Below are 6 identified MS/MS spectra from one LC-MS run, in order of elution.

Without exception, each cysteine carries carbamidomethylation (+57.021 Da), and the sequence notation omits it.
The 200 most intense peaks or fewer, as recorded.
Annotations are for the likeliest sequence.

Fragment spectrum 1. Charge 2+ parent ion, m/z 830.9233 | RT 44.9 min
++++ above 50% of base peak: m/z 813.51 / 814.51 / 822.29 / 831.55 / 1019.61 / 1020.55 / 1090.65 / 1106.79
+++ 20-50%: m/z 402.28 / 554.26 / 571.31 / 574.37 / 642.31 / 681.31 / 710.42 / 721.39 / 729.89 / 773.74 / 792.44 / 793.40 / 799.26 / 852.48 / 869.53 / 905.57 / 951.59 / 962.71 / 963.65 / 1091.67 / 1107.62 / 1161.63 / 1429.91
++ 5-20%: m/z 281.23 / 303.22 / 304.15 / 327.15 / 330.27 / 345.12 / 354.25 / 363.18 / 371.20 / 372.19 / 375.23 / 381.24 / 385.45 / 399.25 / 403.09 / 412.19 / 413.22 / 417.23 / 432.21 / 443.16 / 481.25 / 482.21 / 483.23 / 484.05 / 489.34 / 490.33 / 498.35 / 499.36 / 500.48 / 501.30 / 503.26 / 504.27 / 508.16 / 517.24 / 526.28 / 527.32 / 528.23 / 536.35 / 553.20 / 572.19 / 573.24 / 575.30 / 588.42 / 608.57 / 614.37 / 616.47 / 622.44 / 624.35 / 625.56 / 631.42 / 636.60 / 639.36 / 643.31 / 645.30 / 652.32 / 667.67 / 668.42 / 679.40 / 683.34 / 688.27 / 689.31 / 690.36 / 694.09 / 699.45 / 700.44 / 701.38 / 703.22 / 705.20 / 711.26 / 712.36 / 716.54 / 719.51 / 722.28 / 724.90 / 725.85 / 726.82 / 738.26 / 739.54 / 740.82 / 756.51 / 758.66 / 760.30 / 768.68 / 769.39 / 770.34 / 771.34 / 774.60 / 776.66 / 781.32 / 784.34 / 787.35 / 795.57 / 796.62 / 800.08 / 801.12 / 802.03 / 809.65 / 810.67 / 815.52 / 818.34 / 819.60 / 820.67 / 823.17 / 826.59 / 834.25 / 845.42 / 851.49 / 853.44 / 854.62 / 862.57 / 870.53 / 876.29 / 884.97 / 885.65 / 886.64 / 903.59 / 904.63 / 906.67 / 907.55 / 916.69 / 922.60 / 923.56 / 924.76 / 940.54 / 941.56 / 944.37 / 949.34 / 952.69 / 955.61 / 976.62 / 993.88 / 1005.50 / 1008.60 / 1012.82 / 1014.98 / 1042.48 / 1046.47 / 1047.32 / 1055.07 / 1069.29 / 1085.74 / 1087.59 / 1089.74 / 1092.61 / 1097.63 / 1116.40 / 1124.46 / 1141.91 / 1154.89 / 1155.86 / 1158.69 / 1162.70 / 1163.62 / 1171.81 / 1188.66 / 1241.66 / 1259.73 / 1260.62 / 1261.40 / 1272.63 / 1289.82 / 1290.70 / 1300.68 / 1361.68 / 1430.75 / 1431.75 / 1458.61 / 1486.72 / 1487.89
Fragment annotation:
822.29 → precursor-H2O^2
1019.61 → y11
1090.65 → y12
792.44 → y8
721.39 → y7
1161.63 → y13
402.28 → y4
1091.67 → y12 M+1
574.37 → y6
793.40 → y8 M+1
642.31 → b8
852.48 → b11-NH3
571.31 → b7
905.57 → y9
869.53 → b11
554.26 → b7-NH3
503.26 → y5
699.45 → b9
940.54 → b12
1162.70 → y13 M+1
795.57 → y18^2
575.30 → y6 M+1
1289.82 → y14
624.35 → b8-H2O
716.54 → y16^2
1087.59 → b13
1431.75 → y16
853.44 → b11-NH3 M+1
483.23 → b6-NH3
906.67 → y9 M+1
1259.73 → b15
870.53 → b11 M+1
572.19 → b7 M+1
643.31 → b8 M+1
722.28 → y7 M+1
1272.63 → y14-NH3
851.49 → b11-H2O
504.27 → y5 M+1
614.37 → a8
1158.69 → b14
403.09 → y4 M+1
1290.70 → y14 M+1
354.25 → b5-H2O
1486.72 → b18
1487.89 → b18 M+1
1241.66 → b15-H2O
Sequence: ATGAAQAAGGLAM[+15.9949]ATGLGR
Posterior probability: 0.99

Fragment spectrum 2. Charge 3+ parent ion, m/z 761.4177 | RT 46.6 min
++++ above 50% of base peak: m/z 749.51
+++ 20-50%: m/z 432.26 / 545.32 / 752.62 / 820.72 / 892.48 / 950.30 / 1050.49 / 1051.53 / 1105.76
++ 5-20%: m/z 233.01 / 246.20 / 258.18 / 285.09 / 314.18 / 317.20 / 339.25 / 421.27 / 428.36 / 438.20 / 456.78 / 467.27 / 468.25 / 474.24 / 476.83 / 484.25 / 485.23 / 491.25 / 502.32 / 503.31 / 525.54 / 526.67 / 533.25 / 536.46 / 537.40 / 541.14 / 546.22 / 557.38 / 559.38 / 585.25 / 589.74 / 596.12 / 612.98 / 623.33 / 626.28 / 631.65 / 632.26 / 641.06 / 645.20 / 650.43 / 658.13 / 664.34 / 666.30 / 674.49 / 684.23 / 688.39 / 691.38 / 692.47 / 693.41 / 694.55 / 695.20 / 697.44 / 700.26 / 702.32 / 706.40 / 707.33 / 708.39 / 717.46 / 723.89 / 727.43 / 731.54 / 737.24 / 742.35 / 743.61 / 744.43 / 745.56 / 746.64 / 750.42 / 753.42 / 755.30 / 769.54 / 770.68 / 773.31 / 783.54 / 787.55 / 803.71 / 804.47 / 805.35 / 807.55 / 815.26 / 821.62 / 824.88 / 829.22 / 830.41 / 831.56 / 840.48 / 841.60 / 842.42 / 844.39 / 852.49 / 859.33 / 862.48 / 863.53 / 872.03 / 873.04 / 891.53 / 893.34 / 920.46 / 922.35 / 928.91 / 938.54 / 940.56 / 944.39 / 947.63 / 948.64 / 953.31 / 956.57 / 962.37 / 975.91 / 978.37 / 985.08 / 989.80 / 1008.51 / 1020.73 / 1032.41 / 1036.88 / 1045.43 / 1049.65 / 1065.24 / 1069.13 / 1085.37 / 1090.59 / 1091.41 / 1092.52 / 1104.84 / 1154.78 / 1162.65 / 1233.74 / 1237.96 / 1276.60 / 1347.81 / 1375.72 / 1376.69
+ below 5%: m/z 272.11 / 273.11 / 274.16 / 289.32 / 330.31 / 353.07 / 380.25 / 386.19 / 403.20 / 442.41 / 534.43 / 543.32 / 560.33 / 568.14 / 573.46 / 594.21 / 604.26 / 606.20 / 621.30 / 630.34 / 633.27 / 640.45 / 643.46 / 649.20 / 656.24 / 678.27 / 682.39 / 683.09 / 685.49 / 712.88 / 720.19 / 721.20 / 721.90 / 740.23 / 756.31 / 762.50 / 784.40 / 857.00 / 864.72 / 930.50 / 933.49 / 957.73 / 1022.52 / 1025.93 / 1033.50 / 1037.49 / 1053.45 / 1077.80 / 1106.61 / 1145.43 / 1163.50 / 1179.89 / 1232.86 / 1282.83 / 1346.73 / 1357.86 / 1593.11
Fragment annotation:
749.51 → b8
1050.49 → y10
1051.53 → y10 M+1
750.42 → b8 M+1
700.26 → y20^3
589.74 → y11^2
840.48 → y8
862.48 → b9
953.31 → y9
1104.84 → b11
1049.65 → y20^2
491.25 → y5
314.18 → b3
863.53 → b9 M+1
841.60 → y8 M+1
289.32 → y3
442.41 → b5
1232.86 → b12
Sequence: LAEAGVHALIEKPLAYDTTAAK
Posterior probability: 0.99

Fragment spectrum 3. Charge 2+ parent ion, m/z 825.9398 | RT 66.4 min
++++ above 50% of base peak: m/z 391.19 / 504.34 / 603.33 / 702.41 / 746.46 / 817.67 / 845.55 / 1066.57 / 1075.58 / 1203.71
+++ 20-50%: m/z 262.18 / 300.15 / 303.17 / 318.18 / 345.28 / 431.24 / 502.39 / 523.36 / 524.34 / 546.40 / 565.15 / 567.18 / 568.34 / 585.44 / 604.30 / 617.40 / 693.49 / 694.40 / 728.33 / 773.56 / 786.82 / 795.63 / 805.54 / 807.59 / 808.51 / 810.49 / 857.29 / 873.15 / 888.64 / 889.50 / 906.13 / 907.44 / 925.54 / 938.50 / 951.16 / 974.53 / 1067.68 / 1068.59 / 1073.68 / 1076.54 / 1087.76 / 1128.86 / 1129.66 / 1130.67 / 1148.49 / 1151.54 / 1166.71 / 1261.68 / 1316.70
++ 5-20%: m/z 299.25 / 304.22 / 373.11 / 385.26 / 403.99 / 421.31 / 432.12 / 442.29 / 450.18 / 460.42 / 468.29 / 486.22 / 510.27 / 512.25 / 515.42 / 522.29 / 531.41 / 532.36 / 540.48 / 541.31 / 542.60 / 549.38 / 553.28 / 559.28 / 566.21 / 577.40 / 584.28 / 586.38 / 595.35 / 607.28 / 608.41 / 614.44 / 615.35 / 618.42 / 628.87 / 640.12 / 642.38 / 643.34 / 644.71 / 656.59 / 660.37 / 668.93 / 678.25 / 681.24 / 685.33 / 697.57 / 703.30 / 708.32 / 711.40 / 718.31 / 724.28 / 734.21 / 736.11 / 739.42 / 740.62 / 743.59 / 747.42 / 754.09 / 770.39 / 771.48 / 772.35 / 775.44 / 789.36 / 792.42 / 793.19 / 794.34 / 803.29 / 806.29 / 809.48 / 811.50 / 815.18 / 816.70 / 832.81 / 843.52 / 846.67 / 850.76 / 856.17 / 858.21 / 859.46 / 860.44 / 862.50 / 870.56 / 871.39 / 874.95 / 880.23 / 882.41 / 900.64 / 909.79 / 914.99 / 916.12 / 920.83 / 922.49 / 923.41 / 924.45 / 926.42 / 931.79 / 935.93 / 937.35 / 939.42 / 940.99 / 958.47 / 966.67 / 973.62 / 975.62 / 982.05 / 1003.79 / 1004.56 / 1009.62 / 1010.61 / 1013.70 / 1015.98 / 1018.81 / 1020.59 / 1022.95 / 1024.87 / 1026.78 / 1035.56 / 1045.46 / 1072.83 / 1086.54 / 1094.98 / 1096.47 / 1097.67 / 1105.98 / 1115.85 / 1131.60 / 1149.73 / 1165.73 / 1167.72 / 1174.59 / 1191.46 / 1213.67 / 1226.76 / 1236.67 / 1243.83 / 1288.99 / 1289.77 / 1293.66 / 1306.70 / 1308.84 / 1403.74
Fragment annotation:
1066.57 → y10
694.40 → y6
585.44 → b6
810.49 → b9-H2O
345.28 → y3
486.22 → b5
1009.62 → y9
642.38 → b7
468.29 → b5-H2O
1165.73 → y11
607.28 → y5
1236.67 → y12
922.49 → y8
1306.70 → b13
Sequence: LTSLAVGSVESFDLGR
Posterior probability: 0.90

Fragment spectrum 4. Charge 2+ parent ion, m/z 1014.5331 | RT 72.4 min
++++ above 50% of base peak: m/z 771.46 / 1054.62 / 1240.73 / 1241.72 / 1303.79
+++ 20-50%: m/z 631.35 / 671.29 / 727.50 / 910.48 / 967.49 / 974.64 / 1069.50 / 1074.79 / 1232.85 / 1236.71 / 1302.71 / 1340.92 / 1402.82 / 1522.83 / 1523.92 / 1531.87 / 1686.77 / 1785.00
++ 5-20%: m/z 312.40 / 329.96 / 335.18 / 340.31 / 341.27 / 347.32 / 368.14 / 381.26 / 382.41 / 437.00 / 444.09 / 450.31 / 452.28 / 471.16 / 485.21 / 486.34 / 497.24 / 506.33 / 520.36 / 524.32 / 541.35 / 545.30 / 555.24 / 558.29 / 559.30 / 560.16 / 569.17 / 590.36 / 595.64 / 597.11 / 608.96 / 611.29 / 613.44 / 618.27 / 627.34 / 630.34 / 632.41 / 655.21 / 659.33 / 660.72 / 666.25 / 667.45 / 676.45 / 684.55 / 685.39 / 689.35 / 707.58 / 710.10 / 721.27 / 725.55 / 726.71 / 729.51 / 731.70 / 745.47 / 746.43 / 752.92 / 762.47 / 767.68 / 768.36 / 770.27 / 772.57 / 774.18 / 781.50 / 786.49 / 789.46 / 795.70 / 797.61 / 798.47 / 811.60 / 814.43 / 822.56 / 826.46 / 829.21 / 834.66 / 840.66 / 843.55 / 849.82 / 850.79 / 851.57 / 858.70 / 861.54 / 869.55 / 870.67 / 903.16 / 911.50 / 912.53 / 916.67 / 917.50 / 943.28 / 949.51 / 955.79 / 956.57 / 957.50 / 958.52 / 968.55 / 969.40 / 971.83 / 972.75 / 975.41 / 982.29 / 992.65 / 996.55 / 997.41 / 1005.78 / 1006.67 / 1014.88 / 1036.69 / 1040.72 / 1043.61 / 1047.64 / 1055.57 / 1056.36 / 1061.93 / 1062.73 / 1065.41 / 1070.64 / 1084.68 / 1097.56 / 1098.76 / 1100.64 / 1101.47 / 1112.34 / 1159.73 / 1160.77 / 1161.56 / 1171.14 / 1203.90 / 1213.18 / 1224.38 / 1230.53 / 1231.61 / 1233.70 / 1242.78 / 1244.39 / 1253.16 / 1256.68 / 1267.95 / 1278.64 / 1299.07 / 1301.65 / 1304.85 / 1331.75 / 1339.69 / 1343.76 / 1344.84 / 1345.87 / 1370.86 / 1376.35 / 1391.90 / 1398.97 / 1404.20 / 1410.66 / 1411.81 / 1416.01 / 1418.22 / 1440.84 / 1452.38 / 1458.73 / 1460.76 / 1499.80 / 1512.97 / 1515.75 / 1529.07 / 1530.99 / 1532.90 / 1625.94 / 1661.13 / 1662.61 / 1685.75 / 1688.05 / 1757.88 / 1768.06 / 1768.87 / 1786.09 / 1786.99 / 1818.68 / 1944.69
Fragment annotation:
1240.73 → y11
771.46 → b8-NH3
1241.72 → y11 M+1
1054.62 → y10
967.49 → y9
671.29 → b7-H2O
974.64 → b9
910.48 → y8
1523.92 → b15 M+1
1522.83 → b15
1785.00 → b17
956.57 → b9-H2O
1339.69 → y12
1410.66 → y13
1055.57 → y10 M+1
1005.78 → precursor-H2O^2
1786.09 → b17 M+1
1100.64 → b11-H2O
1625.94 → y15
1043.61 → b10-H2O
968.55 → y9 M+1
911.50 → y8 M+1
506.33 → y4
1411.81 → y13 M+1
689.35 → b7
1036.69 → y10-H2O
772.57 → b8-NH3 M+1
590.36 → a6
1101.47 → b11-H2O M+1
618.27 → b6
Sequence: FAALNTAVWSGGSFIYVPK
Posterior probability: 0.99

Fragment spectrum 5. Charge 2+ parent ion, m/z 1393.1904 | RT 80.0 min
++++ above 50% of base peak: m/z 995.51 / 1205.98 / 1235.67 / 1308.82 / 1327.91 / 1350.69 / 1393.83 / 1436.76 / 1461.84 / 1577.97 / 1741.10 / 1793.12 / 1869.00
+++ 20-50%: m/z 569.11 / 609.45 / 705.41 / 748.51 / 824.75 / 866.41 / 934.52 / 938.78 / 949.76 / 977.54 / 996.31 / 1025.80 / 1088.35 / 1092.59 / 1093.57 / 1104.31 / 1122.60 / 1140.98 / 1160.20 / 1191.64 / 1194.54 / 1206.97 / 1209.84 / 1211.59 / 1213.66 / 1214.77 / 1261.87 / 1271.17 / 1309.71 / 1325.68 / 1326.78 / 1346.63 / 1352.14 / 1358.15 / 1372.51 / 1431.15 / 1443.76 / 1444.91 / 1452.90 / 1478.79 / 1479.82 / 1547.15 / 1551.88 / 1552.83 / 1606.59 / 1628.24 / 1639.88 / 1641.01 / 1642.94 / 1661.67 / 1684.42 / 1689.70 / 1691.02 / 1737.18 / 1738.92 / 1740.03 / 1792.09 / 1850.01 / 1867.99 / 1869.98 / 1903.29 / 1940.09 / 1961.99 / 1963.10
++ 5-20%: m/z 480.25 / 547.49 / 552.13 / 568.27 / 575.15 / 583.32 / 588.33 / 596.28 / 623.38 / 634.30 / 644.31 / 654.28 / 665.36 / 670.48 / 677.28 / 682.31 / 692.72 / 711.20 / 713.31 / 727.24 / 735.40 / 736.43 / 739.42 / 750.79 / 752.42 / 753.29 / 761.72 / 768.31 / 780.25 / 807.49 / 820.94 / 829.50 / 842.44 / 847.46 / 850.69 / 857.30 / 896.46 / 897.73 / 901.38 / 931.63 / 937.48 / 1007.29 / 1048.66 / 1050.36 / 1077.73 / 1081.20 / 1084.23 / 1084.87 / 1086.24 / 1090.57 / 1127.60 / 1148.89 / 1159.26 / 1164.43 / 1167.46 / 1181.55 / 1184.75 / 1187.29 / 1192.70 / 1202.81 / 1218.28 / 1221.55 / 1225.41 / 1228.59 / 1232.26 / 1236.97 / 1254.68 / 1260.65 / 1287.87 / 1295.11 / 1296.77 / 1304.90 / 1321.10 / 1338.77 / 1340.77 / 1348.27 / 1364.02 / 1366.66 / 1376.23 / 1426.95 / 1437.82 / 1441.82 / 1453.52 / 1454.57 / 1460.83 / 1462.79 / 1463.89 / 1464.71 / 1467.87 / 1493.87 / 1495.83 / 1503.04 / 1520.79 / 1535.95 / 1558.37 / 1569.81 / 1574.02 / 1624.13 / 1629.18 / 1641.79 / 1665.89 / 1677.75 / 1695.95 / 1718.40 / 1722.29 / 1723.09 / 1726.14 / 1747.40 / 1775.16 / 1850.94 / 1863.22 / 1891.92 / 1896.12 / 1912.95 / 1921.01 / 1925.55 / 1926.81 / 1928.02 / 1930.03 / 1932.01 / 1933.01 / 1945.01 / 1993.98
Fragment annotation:
1577.97 → y15
1235.67 → y12
1350.69 → y13
1327.91 → y25^2
1122.60 → y11
1792.09 → y17
1191.64 → b11-NH3
866.41 → y8
977.54 → b9-NH3
1478.79 → y14
1961.99 → y19
682.31 → y6
937.48 → y9
1945.01 → y19-NH3
596.28 → b5
568.27 → a5
735.40 → y7-H2O
665.36 → y6-NH3
1192.70 → b11-NH3 M+1
Sequence: MNVNHLDAVTLVQDLGQALAEAGYDK
Posterior probability: 0.90

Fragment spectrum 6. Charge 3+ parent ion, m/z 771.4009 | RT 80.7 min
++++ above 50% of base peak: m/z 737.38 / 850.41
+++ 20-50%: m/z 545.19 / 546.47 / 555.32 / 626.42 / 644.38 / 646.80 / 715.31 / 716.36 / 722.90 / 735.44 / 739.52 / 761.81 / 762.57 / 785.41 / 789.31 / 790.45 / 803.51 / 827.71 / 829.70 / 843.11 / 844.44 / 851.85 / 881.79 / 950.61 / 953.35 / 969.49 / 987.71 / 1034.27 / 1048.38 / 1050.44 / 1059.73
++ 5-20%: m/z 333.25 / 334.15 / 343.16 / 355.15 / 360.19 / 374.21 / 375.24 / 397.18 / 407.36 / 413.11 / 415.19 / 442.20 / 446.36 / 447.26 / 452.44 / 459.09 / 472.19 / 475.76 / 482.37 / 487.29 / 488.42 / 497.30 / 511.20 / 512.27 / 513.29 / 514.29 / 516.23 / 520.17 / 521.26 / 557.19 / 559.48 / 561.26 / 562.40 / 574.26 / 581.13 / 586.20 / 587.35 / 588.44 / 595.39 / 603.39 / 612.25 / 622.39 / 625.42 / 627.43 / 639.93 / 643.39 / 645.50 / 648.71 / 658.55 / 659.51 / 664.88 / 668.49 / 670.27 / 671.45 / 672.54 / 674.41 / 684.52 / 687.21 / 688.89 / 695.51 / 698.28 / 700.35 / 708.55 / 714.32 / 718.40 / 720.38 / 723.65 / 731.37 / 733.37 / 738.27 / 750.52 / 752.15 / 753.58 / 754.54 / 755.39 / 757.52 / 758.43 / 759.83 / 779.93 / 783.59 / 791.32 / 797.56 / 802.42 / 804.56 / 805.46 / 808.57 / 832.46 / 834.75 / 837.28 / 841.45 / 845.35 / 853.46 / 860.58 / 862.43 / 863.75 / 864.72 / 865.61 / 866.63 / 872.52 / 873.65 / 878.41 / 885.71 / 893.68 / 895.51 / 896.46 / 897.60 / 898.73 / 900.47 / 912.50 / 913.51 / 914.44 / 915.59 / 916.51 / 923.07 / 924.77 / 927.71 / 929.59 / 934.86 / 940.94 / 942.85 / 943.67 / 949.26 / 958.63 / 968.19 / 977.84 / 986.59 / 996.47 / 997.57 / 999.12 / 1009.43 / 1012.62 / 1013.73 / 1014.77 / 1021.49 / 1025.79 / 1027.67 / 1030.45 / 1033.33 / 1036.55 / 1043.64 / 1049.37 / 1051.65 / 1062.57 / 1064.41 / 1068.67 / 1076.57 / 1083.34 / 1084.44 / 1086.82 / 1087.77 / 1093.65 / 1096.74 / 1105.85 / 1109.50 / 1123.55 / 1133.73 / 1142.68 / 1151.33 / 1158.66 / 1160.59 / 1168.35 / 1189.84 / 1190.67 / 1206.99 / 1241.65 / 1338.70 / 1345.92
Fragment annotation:
850.41 → y8
737.38 → y7
722.90 → b14-H2O^2
1048.38 → b20^2
860.58 → b8
738.27 → y7 M+1
1123.55 → y11
374.21 → y4
622.39 → y6
360.19 → b3
1036.55 → y10
1076.57 → b10
Sequence: VFLGMNVVDTLSSVLDTM[+15.9949]GVAK
Posterior probability: 0.90

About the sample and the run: Derived from Cutibacterium granulosum DSM 20700. Digestion was done with trypsin. Setup: Orbitrap Fusion Lumos, CID. The fragment scans are low resolution (about ±0.5 m/z).